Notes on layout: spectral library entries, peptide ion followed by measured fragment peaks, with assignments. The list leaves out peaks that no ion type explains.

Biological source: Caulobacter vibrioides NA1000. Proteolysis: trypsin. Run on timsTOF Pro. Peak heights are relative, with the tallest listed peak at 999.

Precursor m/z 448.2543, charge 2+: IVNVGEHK
```
• (266.161, 38) y2-H2O
• (267.107, 22) int(EH)
• (284.171, 175) y2
• (306.120, 46) int(GEH-H2O)
• (324.131, 94) int(GEH)
• (327.203, 43) b3
• (395.202, 53) y3-H2O
• (400.181, 21) int(NVGE)
• (413.215, 20) y3
• (423.197, 36) int(VGEH)
• (452.226, 25) y4-H2O
• (470.234, 251) y4
• (551.291, 27) y5-H2O
• (569.303, 243) y5
• (665.337, 67) y6-H2O
• (666.321, 227) y6-NH3
• (683.345, 999) y6
• (782.413, 385) y7
```
Conf.: 99%

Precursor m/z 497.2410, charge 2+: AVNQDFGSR
```
• (319.169, 93) y3
• (466.238, 176) y4
• (488.229, 63) parent-H2O^2
• (488.726, 89) parent-NH3^2
• (581.267, 403) y5
• (692.293, 170) y6-NH3
• (709.334, 338) y6
• (806.340, 147) y7-NH3
• (823.367, 999) y7
```
Conf.: 99%

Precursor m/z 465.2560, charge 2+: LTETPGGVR
```
• (243.141, 74) y5^2
• (257.163, 33) y2-NH3
• (326.168, 71) b3-H2O
• (332.147, 47) int(TET)
• (349.182, 66) y7-H2O^2
• (388.231, 158) y4
• (456.249, 38) parent-H2O^2
• (468.256, 46) y5-NH3
• (485.283, 527) y5
• (586.332, 501) y6
• (697.365, 103) y7-H2O
• (715.369, 999) y7
• (816.418, 270) y8
```
Conf.: 99%